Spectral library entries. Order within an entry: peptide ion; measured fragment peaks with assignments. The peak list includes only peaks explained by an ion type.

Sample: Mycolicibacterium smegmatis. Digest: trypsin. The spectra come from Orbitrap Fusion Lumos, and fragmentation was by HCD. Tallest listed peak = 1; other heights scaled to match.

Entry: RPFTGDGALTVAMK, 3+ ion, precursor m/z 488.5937
BEGIN PEAKS
MZ 129.10 INT 0.269 <y1-H2O>,
MZ 147.11 INT 0.266 <y1>,
MZ 254.16 INT 0.256 <b2>,
MZ 272.16 INT 0.283 <TVA internal>,
MZ 278.15 INT 0.224 <y2>,
MZ 349.19 INT 0.468 <y3>,
MZ 401.70 INT 0.147 <b8++>,
MZ 448.26 INT 0.402 <y4>,
MZ 549.30 INT 1.000 <y5>,
MZ 559.29 INT 0.317 <b5>,
MZ 662.39 INT 0.781 <y6>,
MZ 674.33 INT 0.307 <b6>,
MZ 731.34 INT 0.942 <b7>,
MZ 774.39 INT 0.260 <a8>,
MZ 784.37 INT 0.303 <b8-H2O>,
MZ 802.38 INT 0.751 <b8>
END PEAKS
Estimated confidence: 0.99